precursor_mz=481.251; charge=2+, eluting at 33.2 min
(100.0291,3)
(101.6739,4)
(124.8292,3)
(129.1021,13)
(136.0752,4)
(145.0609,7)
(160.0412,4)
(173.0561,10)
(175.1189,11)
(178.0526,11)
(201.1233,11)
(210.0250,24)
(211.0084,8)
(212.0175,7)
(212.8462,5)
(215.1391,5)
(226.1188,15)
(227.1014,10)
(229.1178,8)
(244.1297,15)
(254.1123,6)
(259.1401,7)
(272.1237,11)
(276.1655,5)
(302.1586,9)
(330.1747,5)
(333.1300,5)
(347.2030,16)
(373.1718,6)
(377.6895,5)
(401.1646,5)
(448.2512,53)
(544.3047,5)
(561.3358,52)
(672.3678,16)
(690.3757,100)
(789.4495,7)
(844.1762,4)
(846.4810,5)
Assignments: 175.12 = y(1), 276.17 = y(2), 347.20 = y(3), 448.25 = y(4), 561.34 = y(5), 690.38 = y(6), 789.45 = y(7), 846.48 = y(8), 173.06 = b(2), 272.12 = b(3), 401.16 = b(4), 259.14 = y(2)-NH3, 330.17 = y(3)-NH3, 544.30 = y(5)-NH3, 672.37 = y(6)-H2O, 254.11 = b(3)-H2O, 145.06 = a(2), 244.13 = a(3), 373.17 = a(4), 201.12 = int. VE-CO, 215.14 = int. LT, 229.12 = int. VE
Proposed sequence: N(+0.98)GVELTATR
Conf.: 98%
Modifications: deamidation on N1
Matched intensity: 73%
Bond coverage: 8 of 8
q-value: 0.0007

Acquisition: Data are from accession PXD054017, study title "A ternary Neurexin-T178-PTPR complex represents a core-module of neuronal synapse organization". The study covers Mus musculus and Rattus norvegicus. Protease used: trypsin.